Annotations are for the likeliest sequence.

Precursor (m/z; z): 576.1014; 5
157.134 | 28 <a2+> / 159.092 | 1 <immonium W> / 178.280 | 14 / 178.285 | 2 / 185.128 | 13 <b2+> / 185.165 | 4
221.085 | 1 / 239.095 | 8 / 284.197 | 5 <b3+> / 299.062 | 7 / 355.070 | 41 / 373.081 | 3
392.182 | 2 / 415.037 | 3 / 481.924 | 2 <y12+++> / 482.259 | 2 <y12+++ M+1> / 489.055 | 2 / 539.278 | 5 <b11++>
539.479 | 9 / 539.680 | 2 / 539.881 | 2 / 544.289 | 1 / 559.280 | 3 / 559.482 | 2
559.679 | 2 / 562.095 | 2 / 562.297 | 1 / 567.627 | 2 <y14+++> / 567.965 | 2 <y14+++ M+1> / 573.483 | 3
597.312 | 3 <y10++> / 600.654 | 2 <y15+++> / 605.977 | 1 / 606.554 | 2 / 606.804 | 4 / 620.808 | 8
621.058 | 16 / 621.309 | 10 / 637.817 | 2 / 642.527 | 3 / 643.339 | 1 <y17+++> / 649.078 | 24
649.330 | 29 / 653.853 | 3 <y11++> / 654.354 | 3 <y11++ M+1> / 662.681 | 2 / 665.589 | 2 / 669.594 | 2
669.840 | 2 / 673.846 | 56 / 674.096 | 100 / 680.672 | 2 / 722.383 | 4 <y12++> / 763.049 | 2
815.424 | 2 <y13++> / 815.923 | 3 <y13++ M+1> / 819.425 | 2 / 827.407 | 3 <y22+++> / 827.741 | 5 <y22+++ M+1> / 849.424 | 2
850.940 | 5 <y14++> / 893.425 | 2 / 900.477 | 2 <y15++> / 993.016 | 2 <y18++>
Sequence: AIVIGHDWGGAVAWHLASTRPEYLEK
Probability: 90%
Theoretical neutral mass: 2875.4769 Da; Precursor mass error: -2.2 ppm; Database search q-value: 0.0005; Protein match: AB hydrolase superfamily protein YfhM (yfhM, O31581); Location: 97-122; Protein's organism: Bacillus subtilis; Order taken from the database: A1-I2, G5-W8, G10-A11, A17-K26

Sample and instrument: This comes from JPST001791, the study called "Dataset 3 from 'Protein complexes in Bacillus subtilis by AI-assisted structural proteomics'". The sample was taken from Bacillus subtilis subsp. subtilis str. 168. Recorded for this sample: strain: 168; material: cells, soluble proteome; treatment: in-cell crosslinking with DSSO; extract: crosslinked peptides enriched by cation exchange and size exclusion chromatography. Proteins were cut into peptides with trypsin. MS/MS acquired on Orbitrap Fusion Lumos.